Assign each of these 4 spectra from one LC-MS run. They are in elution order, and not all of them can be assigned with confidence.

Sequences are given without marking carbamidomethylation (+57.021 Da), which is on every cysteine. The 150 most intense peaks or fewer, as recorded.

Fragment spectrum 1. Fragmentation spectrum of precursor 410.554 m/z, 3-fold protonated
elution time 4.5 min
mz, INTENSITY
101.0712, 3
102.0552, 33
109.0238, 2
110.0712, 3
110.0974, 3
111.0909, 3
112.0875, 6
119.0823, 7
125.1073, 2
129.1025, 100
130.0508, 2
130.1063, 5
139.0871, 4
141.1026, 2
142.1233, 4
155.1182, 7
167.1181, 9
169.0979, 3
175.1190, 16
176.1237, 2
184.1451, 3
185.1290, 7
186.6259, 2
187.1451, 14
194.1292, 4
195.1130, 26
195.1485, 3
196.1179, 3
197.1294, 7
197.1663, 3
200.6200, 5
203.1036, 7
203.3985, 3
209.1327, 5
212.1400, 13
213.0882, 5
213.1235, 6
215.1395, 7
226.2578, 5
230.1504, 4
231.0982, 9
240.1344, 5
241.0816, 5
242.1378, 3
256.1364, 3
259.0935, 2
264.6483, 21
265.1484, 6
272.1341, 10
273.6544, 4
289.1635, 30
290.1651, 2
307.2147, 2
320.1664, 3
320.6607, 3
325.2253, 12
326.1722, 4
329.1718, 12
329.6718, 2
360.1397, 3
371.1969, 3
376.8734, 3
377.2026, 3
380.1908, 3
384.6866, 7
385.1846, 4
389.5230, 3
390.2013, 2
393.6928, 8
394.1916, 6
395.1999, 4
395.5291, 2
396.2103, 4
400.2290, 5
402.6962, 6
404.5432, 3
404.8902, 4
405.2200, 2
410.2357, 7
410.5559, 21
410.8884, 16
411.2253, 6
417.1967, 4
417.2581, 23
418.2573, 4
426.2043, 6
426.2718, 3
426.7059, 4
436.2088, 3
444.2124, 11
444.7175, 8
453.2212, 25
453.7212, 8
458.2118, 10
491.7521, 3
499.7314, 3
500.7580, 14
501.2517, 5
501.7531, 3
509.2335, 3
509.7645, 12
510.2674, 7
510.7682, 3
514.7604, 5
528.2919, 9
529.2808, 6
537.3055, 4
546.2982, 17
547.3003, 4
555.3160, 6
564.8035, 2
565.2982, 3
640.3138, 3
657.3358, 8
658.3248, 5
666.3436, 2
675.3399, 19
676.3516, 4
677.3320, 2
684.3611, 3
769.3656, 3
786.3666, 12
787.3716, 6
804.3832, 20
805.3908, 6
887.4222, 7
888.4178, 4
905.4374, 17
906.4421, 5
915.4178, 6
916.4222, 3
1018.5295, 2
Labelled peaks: none made
Proposed peptides: no reliable match

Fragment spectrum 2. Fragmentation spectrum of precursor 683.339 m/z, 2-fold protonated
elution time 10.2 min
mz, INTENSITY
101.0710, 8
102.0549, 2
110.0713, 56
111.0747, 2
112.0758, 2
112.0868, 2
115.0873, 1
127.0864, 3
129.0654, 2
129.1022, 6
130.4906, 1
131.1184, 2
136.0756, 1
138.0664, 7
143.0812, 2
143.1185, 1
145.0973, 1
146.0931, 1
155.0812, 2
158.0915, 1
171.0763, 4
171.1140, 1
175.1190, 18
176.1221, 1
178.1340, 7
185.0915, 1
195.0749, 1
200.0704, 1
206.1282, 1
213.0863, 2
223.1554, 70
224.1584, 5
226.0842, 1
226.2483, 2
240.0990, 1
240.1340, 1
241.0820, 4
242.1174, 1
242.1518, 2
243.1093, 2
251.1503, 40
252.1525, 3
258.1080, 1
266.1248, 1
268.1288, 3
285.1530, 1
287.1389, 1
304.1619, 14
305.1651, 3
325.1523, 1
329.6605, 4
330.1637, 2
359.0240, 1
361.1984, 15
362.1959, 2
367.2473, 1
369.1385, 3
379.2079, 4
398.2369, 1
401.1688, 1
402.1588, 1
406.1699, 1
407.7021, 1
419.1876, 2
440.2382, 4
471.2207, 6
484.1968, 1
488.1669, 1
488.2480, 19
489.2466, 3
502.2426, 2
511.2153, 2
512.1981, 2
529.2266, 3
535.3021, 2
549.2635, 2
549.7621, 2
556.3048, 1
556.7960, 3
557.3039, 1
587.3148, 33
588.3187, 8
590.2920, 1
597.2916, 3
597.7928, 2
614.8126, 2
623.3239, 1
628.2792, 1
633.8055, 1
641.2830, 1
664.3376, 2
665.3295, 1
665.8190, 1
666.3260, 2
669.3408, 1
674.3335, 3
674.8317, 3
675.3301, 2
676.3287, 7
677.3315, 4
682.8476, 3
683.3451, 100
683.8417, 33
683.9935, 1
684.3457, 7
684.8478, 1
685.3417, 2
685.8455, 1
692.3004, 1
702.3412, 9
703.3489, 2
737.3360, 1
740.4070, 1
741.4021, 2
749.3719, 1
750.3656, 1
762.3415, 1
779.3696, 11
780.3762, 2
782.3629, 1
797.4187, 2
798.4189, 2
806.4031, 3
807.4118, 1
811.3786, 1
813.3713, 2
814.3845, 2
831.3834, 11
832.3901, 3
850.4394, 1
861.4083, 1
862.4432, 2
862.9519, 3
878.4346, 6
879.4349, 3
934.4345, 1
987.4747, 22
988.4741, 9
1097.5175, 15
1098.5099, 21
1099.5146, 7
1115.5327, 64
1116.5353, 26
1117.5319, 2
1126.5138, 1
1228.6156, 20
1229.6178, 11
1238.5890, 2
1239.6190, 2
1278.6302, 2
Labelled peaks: y1 +R 175.12; y2 +E 304.16; y4 +PS 488.25; y5 +V 587.31; y6 +D 702.34; y7 +E 831.38; y8 +K(+27.99) 987.47; y9 +Q 1115.53; y10 +I 1228.62; y10++ 614.81; b2 +HI 251.15; b3 +Q 379.21; b4 +K(+27.99) 535.30; b5 +E 664.34; b6 +D 779.37; b7 +V 878.43; y1-NH3 158.09; y4-NH3 471.22; y5-H2O++ 285.15; y7-H2O 813.37; y9-H2O 1097.52; y9-NH3 1098.51; y9-H2O++ 549.26; b3-H2O 361.20; b6-NH3 762.34; b7-NH3 861.41; a2 223.16; a7 850.44; precursor-H2O++ 674.33; precursor++ 683.35; int. PS 185.09; int. IQ 242.15; int. IQK(+27.99) 398.24; int. K(+27.99)ED 401.17; int. QK(+27.99)ED 529.23; imm. Q 101.07; imm. E 102.05; imm. H 110.07; imm. R-NH3 112.09; imm. H 13C 111.07; y1 13C 176.12; a2 13C 224.16; b2 13C 252.15; y2 13C 305.17; y4 13C 489.25; y9-H2O++ 13C 549.76; y5 13C 588.32; precursor-H2O++ 13C 674.83; precursor-H2O++ 13C2 675.33; precursor++ 13C 683.84; precursor++ 13C2 684.35; precursor++ 13C3 684.85; y6 13C 703.35; b6 13C 780.38; y7 13C 832.39; b7 13C 879.43; y8 13C 988.47; y9-NH3 13C 1099.51; y9 13C 1116.54; y9 13C2 1117.53; y10 13C 1229.62
Proposed peptides:
1) HIQK(+27.99)EDVPSER, probability 90%
Organism: Bos taurus

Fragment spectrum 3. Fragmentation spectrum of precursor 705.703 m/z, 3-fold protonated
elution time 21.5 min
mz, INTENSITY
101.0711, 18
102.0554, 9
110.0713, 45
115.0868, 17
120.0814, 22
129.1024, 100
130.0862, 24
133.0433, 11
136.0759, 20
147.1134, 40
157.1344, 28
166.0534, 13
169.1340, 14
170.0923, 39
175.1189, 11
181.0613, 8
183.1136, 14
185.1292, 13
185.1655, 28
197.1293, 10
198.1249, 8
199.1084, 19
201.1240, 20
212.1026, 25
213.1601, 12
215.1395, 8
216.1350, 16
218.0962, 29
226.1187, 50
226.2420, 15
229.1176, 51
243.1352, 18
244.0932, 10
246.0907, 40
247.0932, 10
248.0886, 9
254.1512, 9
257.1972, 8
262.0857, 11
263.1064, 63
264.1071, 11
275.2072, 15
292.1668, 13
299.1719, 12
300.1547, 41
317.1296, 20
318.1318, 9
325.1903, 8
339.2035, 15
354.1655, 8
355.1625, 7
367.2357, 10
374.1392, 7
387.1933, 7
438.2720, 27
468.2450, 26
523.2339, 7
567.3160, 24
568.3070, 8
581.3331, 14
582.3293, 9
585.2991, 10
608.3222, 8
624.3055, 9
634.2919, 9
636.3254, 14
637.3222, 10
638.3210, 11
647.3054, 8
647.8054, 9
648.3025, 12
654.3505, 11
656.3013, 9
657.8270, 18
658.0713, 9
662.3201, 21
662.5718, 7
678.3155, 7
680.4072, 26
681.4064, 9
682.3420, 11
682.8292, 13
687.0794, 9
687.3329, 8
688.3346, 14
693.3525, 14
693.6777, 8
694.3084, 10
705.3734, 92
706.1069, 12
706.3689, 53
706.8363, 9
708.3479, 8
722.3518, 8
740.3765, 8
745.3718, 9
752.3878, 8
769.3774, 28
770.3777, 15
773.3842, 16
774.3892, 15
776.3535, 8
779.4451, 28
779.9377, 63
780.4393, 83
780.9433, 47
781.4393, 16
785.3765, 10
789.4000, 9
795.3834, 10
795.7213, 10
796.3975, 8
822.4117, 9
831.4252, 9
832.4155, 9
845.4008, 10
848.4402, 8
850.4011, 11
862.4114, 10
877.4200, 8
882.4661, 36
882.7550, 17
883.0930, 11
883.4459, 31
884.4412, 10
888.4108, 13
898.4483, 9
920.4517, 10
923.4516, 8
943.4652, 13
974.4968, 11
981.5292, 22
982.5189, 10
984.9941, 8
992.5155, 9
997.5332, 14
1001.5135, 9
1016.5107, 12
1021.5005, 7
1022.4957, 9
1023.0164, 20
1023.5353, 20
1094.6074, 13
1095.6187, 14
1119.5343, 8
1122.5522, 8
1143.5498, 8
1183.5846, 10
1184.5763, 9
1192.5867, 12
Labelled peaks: y1 +K 147.11; y2 +K 275.21; y3 +Y 438.27; y5 +TD 654.35; y6 +D 769.38; y7 +L 882.47; y8 +V 981.53; y9 +L 1094.61; y17++ 1001.51; b2 +ID 229.12; b3 +A 300.15; b9 1021.50; b17++ 984.99; y1-H2O 129.10; y1-NH3 130.09; y2-H2O 257.20; y5-H2O 636.33; y17-H2O++ 992.52; b11-H2O++ 608.32; b14-NH3++ 773.38; a2 201.12; int. ALN 299.17; imm. Y 136.08; y6 13C 770.38; b9 13C 1022.50; y9 13C 1095.62
Proposed peptides:
1) IDALNENKVLVLDTDYKK plus an aluminium ion in place of three protons (+23.958 Da), site not determined, probability 90%
Organism: Bos taurus

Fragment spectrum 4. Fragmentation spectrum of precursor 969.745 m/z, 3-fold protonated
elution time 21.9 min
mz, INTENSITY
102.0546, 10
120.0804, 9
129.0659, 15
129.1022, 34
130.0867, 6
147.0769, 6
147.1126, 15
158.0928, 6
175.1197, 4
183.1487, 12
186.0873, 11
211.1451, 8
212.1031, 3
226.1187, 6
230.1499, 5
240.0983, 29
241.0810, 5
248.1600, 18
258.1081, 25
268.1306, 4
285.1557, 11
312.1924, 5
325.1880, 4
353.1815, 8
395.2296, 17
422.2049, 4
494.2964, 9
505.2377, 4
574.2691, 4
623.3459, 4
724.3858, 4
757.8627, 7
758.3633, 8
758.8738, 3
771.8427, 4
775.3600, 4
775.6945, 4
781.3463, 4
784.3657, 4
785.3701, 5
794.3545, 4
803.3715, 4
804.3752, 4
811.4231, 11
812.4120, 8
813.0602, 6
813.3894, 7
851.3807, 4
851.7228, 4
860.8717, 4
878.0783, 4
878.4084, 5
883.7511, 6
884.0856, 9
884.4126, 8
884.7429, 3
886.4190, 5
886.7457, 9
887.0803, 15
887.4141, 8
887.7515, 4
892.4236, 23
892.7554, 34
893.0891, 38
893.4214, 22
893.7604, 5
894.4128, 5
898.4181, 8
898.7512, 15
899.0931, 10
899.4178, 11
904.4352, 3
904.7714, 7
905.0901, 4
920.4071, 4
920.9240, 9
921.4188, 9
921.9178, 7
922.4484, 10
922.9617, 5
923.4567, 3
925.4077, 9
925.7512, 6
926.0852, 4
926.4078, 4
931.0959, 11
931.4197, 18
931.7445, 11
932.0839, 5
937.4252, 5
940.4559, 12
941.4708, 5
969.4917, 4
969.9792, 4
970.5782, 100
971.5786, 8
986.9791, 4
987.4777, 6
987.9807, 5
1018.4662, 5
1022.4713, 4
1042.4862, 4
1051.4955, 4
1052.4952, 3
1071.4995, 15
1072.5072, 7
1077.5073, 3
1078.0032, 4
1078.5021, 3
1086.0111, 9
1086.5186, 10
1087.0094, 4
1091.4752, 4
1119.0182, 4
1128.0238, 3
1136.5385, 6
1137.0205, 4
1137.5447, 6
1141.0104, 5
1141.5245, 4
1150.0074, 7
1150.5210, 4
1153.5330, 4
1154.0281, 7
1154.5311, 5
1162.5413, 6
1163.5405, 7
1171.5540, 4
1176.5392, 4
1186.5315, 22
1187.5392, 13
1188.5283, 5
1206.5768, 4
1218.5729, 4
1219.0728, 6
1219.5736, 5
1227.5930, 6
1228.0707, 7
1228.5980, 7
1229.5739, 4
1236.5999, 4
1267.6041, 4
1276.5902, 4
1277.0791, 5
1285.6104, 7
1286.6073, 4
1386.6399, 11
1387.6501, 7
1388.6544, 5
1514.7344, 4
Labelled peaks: y1 +K 147.11; y2 +T 248.16; y3 +F 395.23; y4 +V 494.30; y5 +E 623.35; y6 +T 724.39; y7 +S 811.42; y8 +E 940.46; y9 +M 1071.50; y10 +D 1186.53; y11 +V 1285.61; y12 +T 1386.64; y13 +K 1514.73; y13++ 757.86; y16++ +NSK 922.45; y17++ +E 986.98; y18++ +E 1051.50; b2 +EQ 258.11; y1-H2O 129.10; y1-NH3 130.09; y2-H2O 230.15; y11-H2O 1267.60; y18-H2O++ 1042.49; y19-H3PO4++ 1086.01; y20-H3PO4++ 1136.54; y22-H3PO4++ 1276.59; b2-H2O 240.10; b2-NH3 241.08; b3-H2O 353.18; a1 102.05; imm. F 120.08; y13++ 13C 758.36; y17++ 13C 987.48; y17++ 13C2 987.98; y9 13C 1072.51; y19-H3PO4++ 13C 1086.52; y10 13C 1187.54; y11 13C 1286.61; y12 13C 1387.65; y12 13C2 1388.65
Proposed peptides:
1) EQLS(+79.97)TS(+79.97)EENSKKTVDMESTEVFTK, probability 65%
2) EQLS(+79.97)TSEENS(+79.97)KKTVDMESTEVFTK, probability 20%
3) EQLS(+79.97)T(+79.97)SEENSKKTVDMESTEVFTK, probability 5%
Organism: Bos taurus

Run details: Organism of origin: Homo sapiens. Metaproteomes of ancient human teeth from historic sites were characterised by shotgun proteomics to identify human and microbial proteins and their origins. Several teeth were each analysed as multiple sub-samples, using an iterative database search strategy. Recorded for this sample: material: ancient tooth. The proteins had been digested by trypsin. The experiment used Orbitrap Exploris 480 as its mass spectrometer.